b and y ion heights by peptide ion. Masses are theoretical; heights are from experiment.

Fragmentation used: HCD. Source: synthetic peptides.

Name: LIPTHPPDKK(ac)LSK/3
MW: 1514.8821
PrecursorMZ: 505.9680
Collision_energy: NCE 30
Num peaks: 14
147.113 4 y1
227.175 17 b2
234.145 3 y2
347.229 2 y3
429.258 1 y7++
477.785 16 y8++
517.334 2 y4
546.314 18 y9++
596.838 6 y10++
645.364 100 y11++
760.456 1 y6
857.509 5 y7
954.562 37 y8
1091.621 1 y9

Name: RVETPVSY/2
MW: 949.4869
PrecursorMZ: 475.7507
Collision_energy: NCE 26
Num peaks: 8
182.081 51 y1
269.113 68 y2
292.164 10 b5++
385.219 14 b3
465.234 3 y4
486.267 20 b4
682.388 100 b6
769.420 46 b7

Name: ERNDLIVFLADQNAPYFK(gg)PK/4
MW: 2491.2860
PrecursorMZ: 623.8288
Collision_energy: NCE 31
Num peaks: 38
147.113 3 y1
244.166 31 y2
258.114 3 b4++
314.656 6 b5++
371.198 5 b6++
420.732 8 b7++
447.248 32 y6++
482.766 2 y7++
486.303 15 y3
494.267 6 b8++
515.221 27 b4
550.809 5 b9++
586.327 2 b10++
603.817 2 y9++
628.305 79 b5
633.372 17 y4
661.330 5 y10++
696.849 11 y11++
736.388 1 y18+++
741.389 93 b6
753.391 11 y12++
764.891 2 b13++
796.435 11 y5
800.410 2 b14++
826.925 12 y13++
840.457 49 b7
876.459 6 y14++
893.488 100 y6
964.525 15 y7
987.526 22 b8
989.543 3 y16++
1078.568 10 y8
1100.610 2 b9
1171.647 1 b10
1206.627 2 y9
1286.674 1 b11
1321.654 4 y10
1392.691 4 y11

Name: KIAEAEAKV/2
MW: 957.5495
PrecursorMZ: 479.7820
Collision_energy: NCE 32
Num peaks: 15
118.086 9 y1
242.186 18 b2
246.181 50 y2
313.223 9 b3
317.218 45 y3
442.266 9 b4
446.261 9 y4
513.303 14 b5
517.298 32 y5
642.346 27 b6
646.341 14 y6
713.383 50 b7
717.378 100 y7
830.462 36 y8
841.478 9 b8

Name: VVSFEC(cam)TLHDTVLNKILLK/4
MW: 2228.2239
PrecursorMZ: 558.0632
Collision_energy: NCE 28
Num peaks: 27
147.113 7 y1
199.144 33 b2
260.197 4 y2
286.176 3 b3
373.281 3 y3
421.297 4 y7++
486.365 2 y4
521.355 3 y9++
556.655 3 y14+++
578.869 2 y10++
599.669 10 y15+++
614.460 3 y5
647.398 9 y11++
648.692 23 y16+++
677.703 100 y17+++
703.940 6 y12++
710.726 8 y18+++
728.503 7 y6
754.464 11 y13++
834.479 34 y14++
841.587 9 y7
899.001 68 y15++
940.655 3 y8
972.535 7 y16++
1016.051 6 y17++
1041.703 1 y9
1293.789 1 y11

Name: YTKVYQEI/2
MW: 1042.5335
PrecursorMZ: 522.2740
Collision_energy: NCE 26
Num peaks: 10
132.102 94 y1
265.118 47 b2
392.205 19 b6++
456.727 54 b7++
492.282 50 b4
655.345 41 b5
779.430 46 y6
783.404 66 b6
880.477 43 y7
912.446 100 b7

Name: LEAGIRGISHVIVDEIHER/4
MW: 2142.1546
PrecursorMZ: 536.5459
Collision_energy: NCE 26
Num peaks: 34
175.119 2 y1
221.114 5 y3++
243.134 23 b2
277.656 10 y4++
304.162 3 y2
314.171 2 b3
342.177 4 y5++
371.193 2 b4
399.691 1 y6++
416.223 3 y10+++
441.220 12 y3
445.233 1 y11+++
449.225 4 y7++
505.767 11 y8++
517.791 14 b10++
530.626 2 b15+++
554.305 5 y4
555.301 9 y9++
567.325 14 b11++
610.671 12 y16+++
623.867 5 b12++
634.350 100 y17+++
667.347 2 y11++
673.401 2 b13++
677.364 46 y18+++
683.347 4 y5
730.915 9 b14++
795.436 13 b15++
798.374 10 y6
810.483 1 b8
897.442 12 y7
1010.527 9 y8
1034.574 1 b10
1109.595 1 y9